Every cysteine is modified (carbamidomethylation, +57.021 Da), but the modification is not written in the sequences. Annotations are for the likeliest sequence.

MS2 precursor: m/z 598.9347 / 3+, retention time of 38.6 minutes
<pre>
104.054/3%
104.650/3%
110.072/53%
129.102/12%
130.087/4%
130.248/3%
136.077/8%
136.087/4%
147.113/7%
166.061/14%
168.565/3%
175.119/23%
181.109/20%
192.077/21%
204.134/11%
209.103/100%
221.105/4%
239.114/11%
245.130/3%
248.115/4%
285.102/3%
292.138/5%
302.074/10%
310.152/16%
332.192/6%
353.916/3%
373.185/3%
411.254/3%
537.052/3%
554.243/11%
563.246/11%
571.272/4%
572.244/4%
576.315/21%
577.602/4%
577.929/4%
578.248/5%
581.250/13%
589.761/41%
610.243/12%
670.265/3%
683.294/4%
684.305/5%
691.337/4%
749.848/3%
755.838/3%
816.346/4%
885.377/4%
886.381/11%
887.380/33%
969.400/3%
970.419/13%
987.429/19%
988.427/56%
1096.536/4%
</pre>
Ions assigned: 147.113 (y1 +K), 204.134 (y2 +G), 332.192 (y4 +GA), 576.315 (y6 +PF), 691.337 (y7 +D), 285.102 (b2 +HM(ox)), 610.243 (b11++), 129.102 (y1-H2O), 130.087 (y1-NH3), 221.105 (b2-CH4SO), 577.602 (precursor-CH4SO+++), 373.185 (int(PFGA)), 104.054 (imm M), 110.072 (imm H)
Proposed peptide: HM(ox)GEEVGPNHDPFGAGK (strong, 90%)
Modifications: oxidation on M2; Molecular formula: C76H111N23O26S; Mass error: +1.7 ppm; Intensity explained: 22%; Bonds covered: 6 of 16; Observed mass: 1793.782 Da

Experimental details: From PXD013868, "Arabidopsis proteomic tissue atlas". Source species: Arabidopsis thaliana. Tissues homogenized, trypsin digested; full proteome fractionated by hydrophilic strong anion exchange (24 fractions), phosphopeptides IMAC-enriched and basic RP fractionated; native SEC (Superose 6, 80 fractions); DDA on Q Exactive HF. Experimental condition: strain: Columbia-0; genotype: wild type. Proteins were proteolysed with trypsin. The instrument in this experiment was Q Exactive HF; ions were fragmented by HCD.